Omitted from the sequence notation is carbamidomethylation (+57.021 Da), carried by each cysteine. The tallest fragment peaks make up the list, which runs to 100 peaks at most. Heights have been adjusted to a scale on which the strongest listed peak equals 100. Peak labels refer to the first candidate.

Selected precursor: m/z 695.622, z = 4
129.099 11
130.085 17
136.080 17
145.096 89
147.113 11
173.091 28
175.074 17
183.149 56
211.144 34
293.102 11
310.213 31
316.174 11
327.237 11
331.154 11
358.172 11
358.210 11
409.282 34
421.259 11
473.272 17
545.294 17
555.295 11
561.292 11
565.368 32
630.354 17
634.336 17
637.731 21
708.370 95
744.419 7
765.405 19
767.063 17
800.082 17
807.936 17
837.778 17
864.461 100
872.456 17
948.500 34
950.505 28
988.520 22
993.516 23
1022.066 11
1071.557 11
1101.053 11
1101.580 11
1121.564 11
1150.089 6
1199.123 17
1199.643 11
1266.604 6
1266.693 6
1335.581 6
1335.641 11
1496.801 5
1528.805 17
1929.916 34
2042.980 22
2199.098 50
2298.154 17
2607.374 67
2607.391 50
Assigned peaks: 145.096 = a2, 173.091 = b2, 183.149 = internal PL-CO, 211.144 = internal PL, 310.213 = internal PLV, 409.282 = internal PLVV, 545.294 = y4, 561.292 = y9 2+, 565.368 = internal PLVVGV, 708.370 = y5, 864.461 = y7, 993.516 = y8, 1071.557 = y18 2+, 1121.564 = y9, 1199.123 = y21 2+, 1528.805 = b15-NH3, 1929.916 = y16, 2042.980 = y17, 2199.098 = y19, 2298.154 = y20, 2607.374 = y23
Candidates, best first:
  TAPLVVGVIDAEKHDLQEGVYELQR (0.99)
Chemical formula: C123H199N33O40 | Intensity explained: 59% | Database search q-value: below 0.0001 | Order not shown by the fragments: T1-A2, P3-L4, D10-L16, G19-V20, E22-R25

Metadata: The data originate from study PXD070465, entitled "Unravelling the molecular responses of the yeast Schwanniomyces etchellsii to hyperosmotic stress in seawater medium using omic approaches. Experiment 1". Sample details: organism: Schwanniomyces etchellsii; strain: CECT 11406; material: yeast cells. Digestion of the proteins employed trypsin. Acquisition was done on TripleTOF 6600+.